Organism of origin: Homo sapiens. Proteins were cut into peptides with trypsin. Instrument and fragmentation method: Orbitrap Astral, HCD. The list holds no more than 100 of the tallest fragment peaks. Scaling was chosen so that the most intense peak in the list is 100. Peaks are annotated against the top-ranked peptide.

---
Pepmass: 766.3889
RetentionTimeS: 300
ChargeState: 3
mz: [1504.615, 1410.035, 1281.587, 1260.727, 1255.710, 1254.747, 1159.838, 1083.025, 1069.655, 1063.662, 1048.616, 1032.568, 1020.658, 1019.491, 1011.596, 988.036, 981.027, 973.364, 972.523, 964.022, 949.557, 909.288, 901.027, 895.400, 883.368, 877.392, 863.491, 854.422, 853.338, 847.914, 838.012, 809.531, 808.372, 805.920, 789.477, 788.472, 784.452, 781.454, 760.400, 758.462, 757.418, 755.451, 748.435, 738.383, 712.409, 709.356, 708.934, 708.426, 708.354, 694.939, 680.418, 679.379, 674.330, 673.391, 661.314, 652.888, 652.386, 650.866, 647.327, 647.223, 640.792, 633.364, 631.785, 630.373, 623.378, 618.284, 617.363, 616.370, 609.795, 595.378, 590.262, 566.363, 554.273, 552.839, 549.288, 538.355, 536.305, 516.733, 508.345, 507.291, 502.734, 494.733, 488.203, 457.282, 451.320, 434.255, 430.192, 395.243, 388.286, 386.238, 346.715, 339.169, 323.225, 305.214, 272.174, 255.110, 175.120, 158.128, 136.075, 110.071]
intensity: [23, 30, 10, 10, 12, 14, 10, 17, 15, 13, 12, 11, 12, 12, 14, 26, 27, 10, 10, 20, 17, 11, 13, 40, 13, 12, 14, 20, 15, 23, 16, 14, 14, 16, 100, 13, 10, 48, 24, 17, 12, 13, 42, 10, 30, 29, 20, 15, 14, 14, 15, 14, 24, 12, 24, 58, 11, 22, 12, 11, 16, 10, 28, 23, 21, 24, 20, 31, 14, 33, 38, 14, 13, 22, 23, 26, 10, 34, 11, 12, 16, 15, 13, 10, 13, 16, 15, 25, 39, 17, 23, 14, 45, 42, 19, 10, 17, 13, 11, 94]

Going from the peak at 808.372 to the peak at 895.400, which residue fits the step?
The step is 87.028; serine (S) has residue mass 87.032 and matches it.

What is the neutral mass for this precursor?
The calculation (m/z − 1.00728) × 3 returns 2296.145 Da.

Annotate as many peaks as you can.
451.320  y1
538.355  y2
595.378  y3
346.715  y4++
789.477  y5
395.243  y5++
633.364  y9++
549.288  b2
808.372  b5
895.400  b6
516.733  b7++
590.262  b8++
640.792  b9++
386.238  y5-H2O++
877.392  b6-H2O
631.785  b9-H2O++
760.400  p-H2O+++
339.169  int(PPGS)
110.071  immonium H
305.214  cleaved tag

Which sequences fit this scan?
1. [+304.2071]-DEGSDSHFTLDPPGSK[+304.2071] (0.99)

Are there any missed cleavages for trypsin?
There are none.

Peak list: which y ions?
y1, y2, y3, y4, y5 and y9.

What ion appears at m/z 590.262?
Identity of m/z 590.262: b8++ - the first 8 residues (DEGSDSHF), charge 2+.